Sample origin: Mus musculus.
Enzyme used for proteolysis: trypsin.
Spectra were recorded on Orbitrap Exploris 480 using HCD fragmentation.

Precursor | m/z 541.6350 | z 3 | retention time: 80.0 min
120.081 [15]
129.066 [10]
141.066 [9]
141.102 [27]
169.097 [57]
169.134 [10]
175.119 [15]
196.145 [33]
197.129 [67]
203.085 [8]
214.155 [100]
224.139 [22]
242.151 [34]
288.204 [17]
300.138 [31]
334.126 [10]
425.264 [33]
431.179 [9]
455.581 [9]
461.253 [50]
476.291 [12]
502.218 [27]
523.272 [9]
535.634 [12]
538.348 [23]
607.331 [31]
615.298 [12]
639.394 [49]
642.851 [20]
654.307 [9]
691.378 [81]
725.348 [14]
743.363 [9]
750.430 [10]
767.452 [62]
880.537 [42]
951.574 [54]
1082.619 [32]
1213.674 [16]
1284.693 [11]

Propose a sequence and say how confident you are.
QLPAMMALQTLHLR
Posterior probability: 99%
Also possible: none found

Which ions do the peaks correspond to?
y1 175.119, y2 288.204, y3 425.264, y4 538.348, y5 639.394, y6 767.452, y7 880.537, y8 951.574, y8(2+) 476.291, y9 1082.619, y10(2+) 607.331, y11 1284.693, y11(2+) 642.851, y12(2+) 691.378, y12(3+) 461.253, b2 242.151, b7 743.363, y6-NH3 750.430, b2-H2O 224.139, b5-H2O 523.272, b6-H2O 654.307, b7-H2O 725.348, a2 214.155, prec-H2O(3+) 535.634, internal PA-CO 141.102, internal PA 169.097, internal AM 203.085, internal PAM 300.138, internal AMM 334.126, internal PAMM 431.179, internal PAMMA 502.218, internal PAMMAL 615.298